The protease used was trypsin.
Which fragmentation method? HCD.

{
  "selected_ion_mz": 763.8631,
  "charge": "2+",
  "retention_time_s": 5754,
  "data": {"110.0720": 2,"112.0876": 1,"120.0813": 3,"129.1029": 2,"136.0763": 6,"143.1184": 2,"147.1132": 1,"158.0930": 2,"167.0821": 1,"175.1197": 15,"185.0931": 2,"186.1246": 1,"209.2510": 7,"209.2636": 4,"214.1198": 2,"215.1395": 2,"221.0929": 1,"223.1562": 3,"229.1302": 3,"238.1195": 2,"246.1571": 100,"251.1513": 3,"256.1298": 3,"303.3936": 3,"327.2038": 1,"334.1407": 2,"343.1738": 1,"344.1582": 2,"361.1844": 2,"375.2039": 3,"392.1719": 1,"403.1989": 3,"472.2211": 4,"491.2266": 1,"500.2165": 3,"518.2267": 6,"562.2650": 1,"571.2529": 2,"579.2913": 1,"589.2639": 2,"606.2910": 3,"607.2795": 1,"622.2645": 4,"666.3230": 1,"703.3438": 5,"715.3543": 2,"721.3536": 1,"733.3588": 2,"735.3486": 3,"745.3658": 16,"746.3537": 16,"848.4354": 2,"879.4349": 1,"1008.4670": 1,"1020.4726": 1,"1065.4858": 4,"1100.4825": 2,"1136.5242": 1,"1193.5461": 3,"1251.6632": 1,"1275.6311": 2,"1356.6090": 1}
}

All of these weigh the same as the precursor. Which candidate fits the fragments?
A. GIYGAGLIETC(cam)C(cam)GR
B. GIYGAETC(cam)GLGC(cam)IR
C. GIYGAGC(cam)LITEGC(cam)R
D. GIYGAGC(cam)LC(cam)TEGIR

The answer is GIYGAGC(cam)LITEGC(cam)R, option C. In terms of matched b and y ions, the counts are 8 for A, 6 for B, 10 for C and 8 for D.

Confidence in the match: high, 99%
Assignments: R-NH3 immonium (112.0876), Y immonium (136.0763), a2 (143.1184), y1-NH3 (158.0930), y1 (175.1197), y3 (392.1719), y5 (622.2645), y6 (735.3486), y7 (848.4354), y8 (1008.4670), y9 (1065.4858), y10 (1136.5242), y11 (1193.5461), y12 (1356.6090)